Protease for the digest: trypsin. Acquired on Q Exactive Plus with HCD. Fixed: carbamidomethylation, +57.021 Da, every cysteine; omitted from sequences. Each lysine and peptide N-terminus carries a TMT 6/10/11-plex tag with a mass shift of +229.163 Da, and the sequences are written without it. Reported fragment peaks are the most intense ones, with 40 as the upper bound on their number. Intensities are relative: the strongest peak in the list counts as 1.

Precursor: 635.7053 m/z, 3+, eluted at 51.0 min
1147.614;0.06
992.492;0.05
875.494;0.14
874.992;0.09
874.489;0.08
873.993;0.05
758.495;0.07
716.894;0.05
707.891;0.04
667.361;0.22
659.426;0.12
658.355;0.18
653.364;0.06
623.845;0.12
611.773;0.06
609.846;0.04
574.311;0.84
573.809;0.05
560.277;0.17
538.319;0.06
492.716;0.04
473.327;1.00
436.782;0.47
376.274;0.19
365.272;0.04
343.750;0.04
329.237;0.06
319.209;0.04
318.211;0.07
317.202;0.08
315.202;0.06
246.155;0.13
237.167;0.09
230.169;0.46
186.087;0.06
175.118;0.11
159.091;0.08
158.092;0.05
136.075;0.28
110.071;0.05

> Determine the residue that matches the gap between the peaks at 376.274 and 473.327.
The match is proline (P): gap 97.053, residue mass 97.053.

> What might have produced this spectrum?
VKADCDVSVPK [99%]

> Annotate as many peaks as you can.
230.169 intact tag, 237.167 y2(2+), 329.237 b1, 343.750 b2(2+), 376.274 y1, 436.782 b4(2+), 473.327 y2, 574.311 b6(2+), 623.845 b7(2+), 658.355 b8-H2O(2+), 659.426 y4, 667.361 b8(2+), 707.891 b9-H2O(2+), 716.894 b9(2+), 758.495 y5, 1147.614 b6

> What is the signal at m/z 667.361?
The ion b8(2+) accounts for m/z 667.361: the first 8 residues (VKADCDVS), charge 2+.

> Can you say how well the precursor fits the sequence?
The m/z calculates to 635.7076, so the error is -3.6 ppm.